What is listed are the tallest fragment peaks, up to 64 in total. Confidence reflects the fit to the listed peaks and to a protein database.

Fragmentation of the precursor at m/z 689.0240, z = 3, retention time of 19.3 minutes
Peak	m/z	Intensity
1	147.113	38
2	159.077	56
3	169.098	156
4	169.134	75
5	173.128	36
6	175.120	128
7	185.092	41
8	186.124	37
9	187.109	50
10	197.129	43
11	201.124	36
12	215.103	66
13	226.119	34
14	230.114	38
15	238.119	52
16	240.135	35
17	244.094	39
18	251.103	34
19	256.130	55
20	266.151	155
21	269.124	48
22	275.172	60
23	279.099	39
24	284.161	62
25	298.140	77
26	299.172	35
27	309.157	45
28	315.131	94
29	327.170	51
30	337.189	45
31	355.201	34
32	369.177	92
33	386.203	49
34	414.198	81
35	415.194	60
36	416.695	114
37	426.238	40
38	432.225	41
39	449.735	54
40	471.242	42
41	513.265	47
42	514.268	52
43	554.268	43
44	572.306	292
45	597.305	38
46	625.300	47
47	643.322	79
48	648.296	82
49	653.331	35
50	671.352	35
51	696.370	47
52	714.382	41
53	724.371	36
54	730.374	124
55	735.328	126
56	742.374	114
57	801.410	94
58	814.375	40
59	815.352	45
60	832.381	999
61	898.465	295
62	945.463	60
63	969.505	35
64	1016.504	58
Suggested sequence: VDAGAVSAAPVSAAPASAPAEAGK, probability 90%
PTMs: none
Calculated monoisotopic mass: 2064.0487 Da
Intensity explained: 44%
Source protein: Putative Cytochrome c (NITMOv2_0731, A0A0K2G980)
Protein's organism: Nitrospira moscoviensis
Precursor neutral mass: 2064.050 Da
Residues the ladder does not order: V1-D2, A3-A5, S7-A9, P10-A13, S17-A18, P19-E21, A22-G23
Fragment assignments:
m/z 147.113: y1
m/z 275.172: y3
m/z 572.306: y6
m/z 730.374: y8
m/z 801.410: y9
m/z 898.465: y10
m/z 449.735: y10^2
m/z 969.505: y11
m/z 215.103: b2
m/z 414.198: b5
m/z 513.265: b6
m/z 742.374: b9
m/z 186.124: y2-18
m/z 386.203: y4-18
m/z 653.331: b8-18
m/z 187.109: a2
m/z 714.382: a9
m/z 230.114: internal SAA
m/z 238.119: internal PAS-18
m/z 240.135: internal AAP
m/z 244.094: internal DAG
m/z 256.130: internal PAS
m/z 266.151: internal PVS-18
m/z 284.161: internal PVS
m/z 298.140: internal PAE
m/z 299.172: internal AGAV
m/z 315.131: internal DAGA
m/z 355.201: internal APVS
m/z 369.177: internal APAE
m/z 426.238: internal PVSAA

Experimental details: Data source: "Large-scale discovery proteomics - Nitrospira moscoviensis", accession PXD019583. In terms of species, the sample is from Nitrospira moscoviensis. Sample details: strain: M-1; genome: NZ_CP011801.1; material: cells; medium: NOB mineral salts medium with nitrite; setting: membrane bioreactor, steady state; extract: membrane protein fraction (DDM solubilised). The proteins had been digested by trypsin. These spectra were measured on Q Exactive.